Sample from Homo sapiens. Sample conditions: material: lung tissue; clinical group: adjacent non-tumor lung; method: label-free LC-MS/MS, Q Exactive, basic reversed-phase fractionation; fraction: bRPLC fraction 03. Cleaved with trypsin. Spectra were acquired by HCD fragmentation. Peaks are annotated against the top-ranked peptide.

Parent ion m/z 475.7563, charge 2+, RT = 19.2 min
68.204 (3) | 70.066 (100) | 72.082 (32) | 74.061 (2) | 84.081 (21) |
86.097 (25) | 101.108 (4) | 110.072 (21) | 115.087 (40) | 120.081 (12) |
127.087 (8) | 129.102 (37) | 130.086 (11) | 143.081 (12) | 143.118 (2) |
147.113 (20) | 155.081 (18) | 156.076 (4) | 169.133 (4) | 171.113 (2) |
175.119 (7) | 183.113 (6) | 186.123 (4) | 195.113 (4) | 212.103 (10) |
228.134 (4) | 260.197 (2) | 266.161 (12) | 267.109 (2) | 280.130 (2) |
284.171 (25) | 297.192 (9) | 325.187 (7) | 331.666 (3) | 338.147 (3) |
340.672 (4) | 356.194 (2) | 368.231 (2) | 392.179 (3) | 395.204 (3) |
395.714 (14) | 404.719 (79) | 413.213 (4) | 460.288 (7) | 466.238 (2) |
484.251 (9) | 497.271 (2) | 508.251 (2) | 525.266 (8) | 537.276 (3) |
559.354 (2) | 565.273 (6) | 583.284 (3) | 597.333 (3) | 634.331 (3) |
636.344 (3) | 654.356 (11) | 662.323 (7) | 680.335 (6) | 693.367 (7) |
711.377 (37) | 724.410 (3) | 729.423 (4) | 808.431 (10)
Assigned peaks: 147.113 is y1 | 284.171 is y2 | 413.213 is y3 | 484.251 is y4 | 597.333 is y5 | 654.356 is y6 | 711.377 is y7 | 356.194 is y7^2 | 808.431 is y8 | 404.719 is y8^2 | 143.081 is b1 | 129.102 is y1-18 | 130.086 is y1-17 | 266.161 is y2-18 | 395.204 is y3-18 | 466.238 is y4-18 | 636.344 is y6-18 | 693.367 is y7-18 | 395.714 is y8-18^2 | 115.087 is a1 | 127.087 is internal PG-28 | 143.118 is internal GL-28 | 155.081 is internal PG | 171.113 is internal GL | 212.103 is internal PGG | 228.134 is internal GGL | 267.109 is internal EH | 325.187 is internal PGGL | 338.147 is internal AEH | 525.266 is internal PGGLAE | 70.066 is immonium P | 72.082 is immonium V | 84.081 is immonium K-17 | 86.097 is immonium L/I | 101.108 is immonium K | 110.072 is immonium H
Rank 1: [+43.0058]-VPGGLAEHK
P(correct): 0.99
Modifications: carbamylation on the N-terminus
Chemical formula: C41H67N13O13
Theoretical neutral mass: 949.4981 Da
Error: -0.1 ppm
Matched intensity: 83%
Cleavages seen: 8 of 8
Observed mass: 949.498 Da